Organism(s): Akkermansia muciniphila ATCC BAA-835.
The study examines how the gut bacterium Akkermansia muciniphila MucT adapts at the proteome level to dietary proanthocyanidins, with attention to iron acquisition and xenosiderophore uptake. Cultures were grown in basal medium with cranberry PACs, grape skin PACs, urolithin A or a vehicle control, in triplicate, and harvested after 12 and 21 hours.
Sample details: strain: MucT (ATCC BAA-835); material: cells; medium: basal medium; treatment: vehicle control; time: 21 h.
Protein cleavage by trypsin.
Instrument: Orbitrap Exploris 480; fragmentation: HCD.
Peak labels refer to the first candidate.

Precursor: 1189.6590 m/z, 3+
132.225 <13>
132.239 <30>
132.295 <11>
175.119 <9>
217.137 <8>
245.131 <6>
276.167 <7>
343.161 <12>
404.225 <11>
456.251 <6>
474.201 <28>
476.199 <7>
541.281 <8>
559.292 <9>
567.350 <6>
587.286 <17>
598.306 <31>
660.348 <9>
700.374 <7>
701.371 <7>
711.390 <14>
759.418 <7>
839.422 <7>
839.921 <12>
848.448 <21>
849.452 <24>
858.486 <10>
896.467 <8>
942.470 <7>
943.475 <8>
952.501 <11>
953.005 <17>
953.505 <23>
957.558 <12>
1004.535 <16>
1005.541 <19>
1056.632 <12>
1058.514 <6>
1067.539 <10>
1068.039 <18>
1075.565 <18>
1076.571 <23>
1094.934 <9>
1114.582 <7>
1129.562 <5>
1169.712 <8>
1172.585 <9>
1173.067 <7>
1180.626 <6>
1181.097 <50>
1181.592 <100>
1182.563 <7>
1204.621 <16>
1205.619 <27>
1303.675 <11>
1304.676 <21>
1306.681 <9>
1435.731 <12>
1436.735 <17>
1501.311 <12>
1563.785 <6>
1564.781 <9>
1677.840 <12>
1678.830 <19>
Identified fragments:
m/z 1056.632: y10
m/z 957.558: y9
m/z 858.486: y8
m/z 660.348: y6
m/z 175.119: y1
m/z 1169.712: y11
m/z 759.418: y7
m/z 567.350: b6
Proposed sequence: TALPLAPNIHPTCDLGQVKDAELIVVVVPSVAMR 60%
Observed mass: 3565.955 Da
Further peaks fit a co-eluting peptide: MINDLINQMVEAGVHLGHQTR/2 at m/z 1188.60, with b2 245.131, y2 276.167, y3 404.225, b4 474.201, y4 541.281, b5 587.286, y5 598.306, b6 700.374, y6 711.390, y7 848.448, b8 942.470, y9 1004.535, b10 1172.585, y11 1204.621